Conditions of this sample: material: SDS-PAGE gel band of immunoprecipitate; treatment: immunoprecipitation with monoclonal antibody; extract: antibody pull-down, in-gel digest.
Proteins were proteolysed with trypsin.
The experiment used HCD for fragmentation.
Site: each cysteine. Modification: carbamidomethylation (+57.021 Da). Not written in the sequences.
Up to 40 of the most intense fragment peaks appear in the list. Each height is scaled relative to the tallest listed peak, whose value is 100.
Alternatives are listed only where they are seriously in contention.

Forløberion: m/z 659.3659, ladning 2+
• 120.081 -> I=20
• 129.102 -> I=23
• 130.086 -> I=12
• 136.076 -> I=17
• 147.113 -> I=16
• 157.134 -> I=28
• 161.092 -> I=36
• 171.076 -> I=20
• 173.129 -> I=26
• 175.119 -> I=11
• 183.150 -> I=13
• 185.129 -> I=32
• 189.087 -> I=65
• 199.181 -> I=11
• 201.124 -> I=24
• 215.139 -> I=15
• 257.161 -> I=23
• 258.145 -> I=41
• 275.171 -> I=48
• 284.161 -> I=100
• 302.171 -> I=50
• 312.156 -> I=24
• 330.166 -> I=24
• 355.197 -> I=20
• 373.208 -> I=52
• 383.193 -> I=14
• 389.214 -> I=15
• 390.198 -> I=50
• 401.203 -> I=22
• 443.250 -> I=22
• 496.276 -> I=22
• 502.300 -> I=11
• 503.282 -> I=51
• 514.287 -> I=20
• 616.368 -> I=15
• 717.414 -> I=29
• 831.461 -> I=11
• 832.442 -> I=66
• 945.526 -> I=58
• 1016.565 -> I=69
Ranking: {"STLALDLTAGLDK": "tentative", "STLLADLTAGLDK": "doubtful"}
These differ by one swap of neighbours.
Observed mass: 1316.717 Da
Peak identities, taking the likeliest candidate: y1-H2O (129.10), y1-NH3 (130.09), y1 (147.11), int LA-CO (157.13), a2 (161.09), b2-H2O (171.08), int LA (185.13), b2 (189.09), int TL (215.14), b3-H2O (284.16), b3 (302.17), int DLT-H2O (312.16), int DLT (330.17), b4-H2O (355.20), b4 (373.21), int DLTA (401.20), int LDLT (443.25), y5 (503.28), y7 (717.41), y8 (832.44), y9 (945.53), y10 (1016.57)